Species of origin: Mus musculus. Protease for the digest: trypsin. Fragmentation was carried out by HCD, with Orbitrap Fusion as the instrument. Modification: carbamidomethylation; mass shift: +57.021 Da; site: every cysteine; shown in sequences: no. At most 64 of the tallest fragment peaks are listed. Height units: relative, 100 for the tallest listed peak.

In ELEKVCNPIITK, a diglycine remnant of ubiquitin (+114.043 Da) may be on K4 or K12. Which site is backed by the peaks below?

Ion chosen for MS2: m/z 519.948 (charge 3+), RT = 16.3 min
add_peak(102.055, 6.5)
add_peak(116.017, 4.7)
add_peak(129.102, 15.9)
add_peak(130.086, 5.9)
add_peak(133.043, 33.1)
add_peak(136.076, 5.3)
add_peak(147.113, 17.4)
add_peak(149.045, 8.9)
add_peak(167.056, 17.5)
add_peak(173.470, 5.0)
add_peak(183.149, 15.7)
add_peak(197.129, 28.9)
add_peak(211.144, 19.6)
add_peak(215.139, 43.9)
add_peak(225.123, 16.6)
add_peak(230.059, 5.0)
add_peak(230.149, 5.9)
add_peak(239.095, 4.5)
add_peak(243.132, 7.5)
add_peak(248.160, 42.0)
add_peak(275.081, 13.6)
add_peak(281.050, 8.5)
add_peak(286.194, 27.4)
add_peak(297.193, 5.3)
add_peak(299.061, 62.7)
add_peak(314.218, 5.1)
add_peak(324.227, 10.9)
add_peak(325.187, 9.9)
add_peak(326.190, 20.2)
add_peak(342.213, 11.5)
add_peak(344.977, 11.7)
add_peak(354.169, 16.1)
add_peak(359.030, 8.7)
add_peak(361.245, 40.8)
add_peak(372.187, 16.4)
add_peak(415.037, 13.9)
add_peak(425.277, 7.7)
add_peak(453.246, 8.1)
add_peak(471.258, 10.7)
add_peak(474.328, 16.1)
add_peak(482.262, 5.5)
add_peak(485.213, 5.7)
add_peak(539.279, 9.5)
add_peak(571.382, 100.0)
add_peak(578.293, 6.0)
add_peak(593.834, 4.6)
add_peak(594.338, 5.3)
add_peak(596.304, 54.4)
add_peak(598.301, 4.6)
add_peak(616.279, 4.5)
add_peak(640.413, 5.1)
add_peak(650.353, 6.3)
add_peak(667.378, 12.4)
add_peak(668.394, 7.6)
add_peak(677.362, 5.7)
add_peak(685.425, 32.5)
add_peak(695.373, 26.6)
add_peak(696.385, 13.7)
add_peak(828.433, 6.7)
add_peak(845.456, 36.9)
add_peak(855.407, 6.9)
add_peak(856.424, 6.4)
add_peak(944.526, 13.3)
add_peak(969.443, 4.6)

K4 carries the modification: ELEK[+114.0429]VCNPIITK. The ion evidence from y2 at 248.160, y3 at 361.245 and y5 at 571.382 matches a modified K4 and not a modification on K12.

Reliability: very strong, 99%
Fragment annotation:
147.113  y1
248.160  y2
361.245  y3
474.328  y4
571.382  y5
286.194  y5 2+
685.425  y6
845.456  y7
944.526  y8
593.834  y9 2+
243.132  b2
129.102  y1-H2O
130.086  y1-NH3
230.149  y2-H2O
668.394  y6-NH3
828.433  y7-NH3
225.123  b2-H2O
354.169  b3-H2O
596.304  b4-H2O
695.373  b5-H2O
855.407  b6-H2O
969.443  b7-H2O
102.055  a1
215.139  a2
183.149  internal-PI-CO
211.144  internal-PI
275.081  internal-CN
314.218  internal-K[+114.0429]V-CO
324.227  internal-PII
325.187  internal-NPI
342.213  internal-K[+114.0429]V
372.187  internal-EK[+114.0429]
425.277  internal-PIIT
453.246  internal-EK[+114.0429]V-H2O
471.258  internal-EK[+114.0429]V
133.043  imm(C(cam))
594.338  y9 2+ isotope